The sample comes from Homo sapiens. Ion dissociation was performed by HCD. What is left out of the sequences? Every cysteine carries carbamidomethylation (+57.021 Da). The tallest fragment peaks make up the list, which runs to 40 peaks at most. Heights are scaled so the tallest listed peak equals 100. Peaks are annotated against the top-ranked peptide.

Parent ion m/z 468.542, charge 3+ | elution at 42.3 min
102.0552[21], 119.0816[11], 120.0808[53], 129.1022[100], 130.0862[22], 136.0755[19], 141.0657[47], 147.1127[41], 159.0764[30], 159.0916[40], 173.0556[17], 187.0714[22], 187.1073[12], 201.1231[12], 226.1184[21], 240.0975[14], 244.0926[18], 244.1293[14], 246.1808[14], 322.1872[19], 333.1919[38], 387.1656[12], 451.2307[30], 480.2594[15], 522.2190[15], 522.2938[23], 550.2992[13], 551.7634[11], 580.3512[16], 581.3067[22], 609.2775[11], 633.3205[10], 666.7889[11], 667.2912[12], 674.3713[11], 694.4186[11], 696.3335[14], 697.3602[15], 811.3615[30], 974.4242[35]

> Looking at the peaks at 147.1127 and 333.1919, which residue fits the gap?
Gap: 186.0792 | Match: tryptophan (W) | Residue mass: 186.0793

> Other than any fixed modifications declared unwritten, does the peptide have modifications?
Yes. Modification list: deamidation on N6.

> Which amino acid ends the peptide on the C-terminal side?
Lysine, written K.

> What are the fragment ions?
y1 147.1127
y2 333.1919
y3 480.2594
y4 581.3067
y5 696.3335
y6 811.3615
y7 974.4242
y8++ 551.7634
y9++ 609.2775
y10++ 666.7889
b2 187.0714
y1-H2O 129.1022
y1-NH3 130.0862
a2 159.0764
internal DK 244.1293
internal DDKY 522.2190
imm(F) 120.0808
imm(Y) 136.0755
imm(W) 159.0916
y10++ M+1 667.2912

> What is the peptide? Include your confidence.
ADDKYN[Deamidated]DTFWK
Assignment confidence: 99%